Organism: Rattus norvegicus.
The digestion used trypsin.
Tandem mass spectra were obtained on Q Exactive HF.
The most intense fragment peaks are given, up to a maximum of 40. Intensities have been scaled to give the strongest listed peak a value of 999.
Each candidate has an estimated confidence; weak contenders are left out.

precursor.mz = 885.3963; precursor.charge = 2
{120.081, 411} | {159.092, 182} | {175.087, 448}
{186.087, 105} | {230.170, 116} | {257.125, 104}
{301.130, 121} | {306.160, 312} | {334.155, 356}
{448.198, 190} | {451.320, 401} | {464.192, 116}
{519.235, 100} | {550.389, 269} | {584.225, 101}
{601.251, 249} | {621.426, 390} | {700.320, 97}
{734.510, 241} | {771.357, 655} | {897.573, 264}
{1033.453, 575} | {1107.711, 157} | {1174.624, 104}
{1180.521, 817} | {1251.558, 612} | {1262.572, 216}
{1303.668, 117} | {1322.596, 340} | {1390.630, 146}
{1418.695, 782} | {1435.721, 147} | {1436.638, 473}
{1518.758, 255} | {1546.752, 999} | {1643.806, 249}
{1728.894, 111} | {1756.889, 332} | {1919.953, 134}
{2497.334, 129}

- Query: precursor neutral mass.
  Result 1768.778 Da; calc: (m/z − 1.00728) × 2.

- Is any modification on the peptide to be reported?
  Yes, record carbamidomethylation on C12.

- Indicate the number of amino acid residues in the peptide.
  14 amino acid residues.

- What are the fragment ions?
  1180.521 -> y9, 771.357 -> y6, 1251.558 -> y10, 1033.453 -> y8, 1436.638 -> y12, 120.081 -> imm. F, 334.155 -> b2, 1322.596 -> y11, 306.160 -> a2, 601.251 -> y4, 448.198 -> b3, 159.092 -> imm. W, 301.130 -> internal-WN, 464.192 -> y3, 186.087 -> internal-NA, 257.125 -> internal-NAA, 584.225 -> y4-NH3, 519.235 -> b4, 700.320 -> y5

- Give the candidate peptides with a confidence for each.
  FWNAAFFDAVHC[Carbamidomethyl]ER
Confidence in the match: high, 99%

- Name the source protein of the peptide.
  SBF1/SBF2 domain-containing protein (6430548M08Rikl, A6IZL7), residues 302 to 315.

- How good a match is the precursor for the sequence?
  m/z calculated: 885.3963. Resulting error: 0.0 ppm.

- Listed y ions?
  y3, y4, y5, y6, y8, y9, y10, y11 and y12.